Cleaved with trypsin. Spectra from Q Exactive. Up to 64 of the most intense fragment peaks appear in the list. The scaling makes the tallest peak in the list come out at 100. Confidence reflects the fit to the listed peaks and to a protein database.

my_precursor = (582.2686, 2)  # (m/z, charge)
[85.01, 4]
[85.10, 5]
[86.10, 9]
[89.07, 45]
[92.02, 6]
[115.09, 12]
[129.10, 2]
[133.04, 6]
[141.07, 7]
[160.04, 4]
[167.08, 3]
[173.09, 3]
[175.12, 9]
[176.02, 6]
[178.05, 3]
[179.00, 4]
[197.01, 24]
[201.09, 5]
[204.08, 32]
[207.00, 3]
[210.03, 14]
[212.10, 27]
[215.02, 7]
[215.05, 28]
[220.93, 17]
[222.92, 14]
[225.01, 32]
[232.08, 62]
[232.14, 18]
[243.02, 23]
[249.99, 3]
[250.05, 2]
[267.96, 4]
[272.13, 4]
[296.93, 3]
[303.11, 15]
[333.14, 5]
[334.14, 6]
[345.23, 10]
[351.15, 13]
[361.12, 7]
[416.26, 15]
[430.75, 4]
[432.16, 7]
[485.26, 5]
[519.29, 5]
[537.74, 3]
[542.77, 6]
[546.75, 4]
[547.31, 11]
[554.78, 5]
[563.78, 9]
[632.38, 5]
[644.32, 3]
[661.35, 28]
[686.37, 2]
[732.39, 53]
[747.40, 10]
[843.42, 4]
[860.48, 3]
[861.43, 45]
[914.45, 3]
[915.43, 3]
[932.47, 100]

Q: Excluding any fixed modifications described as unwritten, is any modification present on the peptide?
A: Yes, carbamidomethylation on C2.

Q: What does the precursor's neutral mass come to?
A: Computed: 1162.523 Da. Method: (m/z − 1.00728) × 2.

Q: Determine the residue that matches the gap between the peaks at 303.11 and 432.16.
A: The separation is 129.05, consistent with glutamate (E) at residue mass 129.04.

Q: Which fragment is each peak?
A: 175.12 = y1; 232.14 = y2; 345.23 = y3; 416.26 = y4; 547.31 = y5; 661.35 = y6; 732.39 = y7; 861.43 = y8; 932.47 = y9; 546.75 = y10²⁺; 232.08 = b2; 303.11 = b3; 432.16 = b4; 644.32 = y6-NH3; 843.42 = y8-H2O; 914.45 = y9-H2O; 915.43 = y9-NH3; 537.74 = y10-H2O²⁺; 204.08 = a2; 173.09 = int. AE-CO; 201.09 = int. AE; 272.13 = int. AEA; 361.12 = int. C[+57.0215]AE; 86.10 = imm. L/I; 133.04 = imm. C(cam)

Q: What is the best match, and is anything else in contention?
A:
#1 AC[+57.0215]AEANMALGR (prob. 0.99)

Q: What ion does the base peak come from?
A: The ion at m/z 932.47 is y9, corresponding to the last 9 residues (AEANMALGR), charge 1+.

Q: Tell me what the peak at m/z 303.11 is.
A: m/z 303.11: b3, the first 3 residues (ACA), charge 1+.

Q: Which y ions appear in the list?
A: y1, y2, y3, y4, y5, y6, y7, y8, y9 and y10.